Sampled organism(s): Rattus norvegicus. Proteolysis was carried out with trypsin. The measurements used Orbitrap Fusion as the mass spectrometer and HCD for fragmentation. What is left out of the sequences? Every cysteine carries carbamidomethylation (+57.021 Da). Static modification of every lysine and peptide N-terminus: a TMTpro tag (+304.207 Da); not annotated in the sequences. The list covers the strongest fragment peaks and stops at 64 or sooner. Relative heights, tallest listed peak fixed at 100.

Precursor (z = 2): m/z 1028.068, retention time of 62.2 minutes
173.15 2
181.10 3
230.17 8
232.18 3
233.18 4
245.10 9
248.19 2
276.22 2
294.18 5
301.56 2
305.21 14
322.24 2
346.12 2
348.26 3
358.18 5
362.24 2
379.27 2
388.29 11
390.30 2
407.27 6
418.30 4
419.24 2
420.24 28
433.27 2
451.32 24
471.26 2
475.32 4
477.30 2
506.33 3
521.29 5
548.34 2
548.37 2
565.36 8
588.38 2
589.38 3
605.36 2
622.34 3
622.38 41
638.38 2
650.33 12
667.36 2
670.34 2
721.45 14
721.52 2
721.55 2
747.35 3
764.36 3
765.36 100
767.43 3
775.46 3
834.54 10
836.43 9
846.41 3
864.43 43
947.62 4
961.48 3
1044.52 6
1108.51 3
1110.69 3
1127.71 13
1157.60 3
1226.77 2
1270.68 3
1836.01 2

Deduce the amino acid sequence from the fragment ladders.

The precursor, m/z 1028.068 with charge state 2+, has neutral mass 2054.121 Da.

y ladder as read from the C-terminus, with water plus a proton (19.018) as the base:
y1 451.32: +432.30 = K(+304.21)
y2 565.36: +114.04 = N
y3 622.38: +57.02 = G
y4 721.45: +99.07 = V
y5 834.54: +113.09 = L/I
y6 947.62: +113.08 = L/I
Step from the final y ion to the whole peptide (MH+): 1107.51 = unidentified residues

The b ladder begins at 1.007 (a proton) and is read from the N-terminus:
b1 420.24: +419.23 = D with the terminal +304.21
b2 521.29: +101.05 = T
b3 650.33: +129.04 = E
b4 765.36: +115.03 = D
b5 864.43: +99.07 = V
b6 961.48: +97.05 = P
b7 1108.51: +147.03 = M(+15.99)

For the matched peptide, DTEDVPM(+15.99)ILVGNK, the calculated mass is 2054.121 Da. The masses do not tell L from I, so that choice is not read from the ladders.

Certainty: high
Peak assignments: 245.10 is internal PM(+15.99); 305.21 is cleaved tag; 346.12 is internal TED; 358.18 is internal PM(+15.99)I; 420.24 is b_1; 451.32 is y_1; 471.26 is internal PM(+15.99)IL; 521.29 is b_2; 548.34 is y_2-NH3; 565.36 is y_2; 605.36 is y_3-NH3; 622.34 is a_3; 622.38 is y_3; 650.33 is b_3; 721.45 is y_4; 747.35 is b_4-H2O; 765.36 is b_4; 834.54 is y_5; 836.43 is a_5; 846.41 is b_5-H2O; 864.43 is b_5; 947.62 is y_6; 961.48 is b_6; 1044.52 is b_7-CH4SO; 1108.51 is b_7; 1127.71 is y_8-CH4SO; 1157.60 is b_8-CH4SO; 1226.77 is y_9-CH4SO; 1270.68 is b_9-CH4SO